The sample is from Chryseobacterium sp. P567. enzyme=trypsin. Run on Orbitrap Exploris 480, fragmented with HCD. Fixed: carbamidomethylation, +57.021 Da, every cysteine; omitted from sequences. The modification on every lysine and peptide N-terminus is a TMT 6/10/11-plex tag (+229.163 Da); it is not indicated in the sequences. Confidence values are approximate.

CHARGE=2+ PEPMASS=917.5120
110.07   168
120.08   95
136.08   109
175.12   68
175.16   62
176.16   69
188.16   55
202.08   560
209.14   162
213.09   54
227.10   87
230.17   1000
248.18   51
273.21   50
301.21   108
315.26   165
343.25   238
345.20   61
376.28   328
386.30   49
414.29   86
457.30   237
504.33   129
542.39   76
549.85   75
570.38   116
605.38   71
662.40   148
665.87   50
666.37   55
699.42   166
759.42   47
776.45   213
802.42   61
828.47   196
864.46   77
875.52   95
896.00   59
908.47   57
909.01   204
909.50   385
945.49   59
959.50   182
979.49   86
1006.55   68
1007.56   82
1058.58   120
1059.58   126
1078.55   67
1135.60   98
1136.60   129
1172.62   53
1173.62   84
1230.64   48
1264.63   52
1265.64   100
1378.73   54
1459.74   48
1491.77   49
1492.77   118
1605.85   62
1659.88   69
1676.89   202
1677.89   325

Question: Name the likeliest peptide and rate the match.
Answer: LNLEEMVNGTQK
Match probability: 99%
Competing matches: n/a

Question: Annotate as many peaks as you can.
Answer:
230.17	intact tag
376.28	y1
343.25	b1
457.30	b2
776.45	y5
828.47	b5
959.50	b6
699.42	b4
315.26	a1
662.40	y4
1136.60	y8 13C
504.33	y2
1059.58	b7 13C
1058.58	b7
570.38	b3
1135.60	y8
875.52	y6
1007.56	y7 13C
542.39	a3
605.38	y3
1006.55	y7
1172.62	b8
1264.63	y9
1491.77	y11
759.42	y5-NH3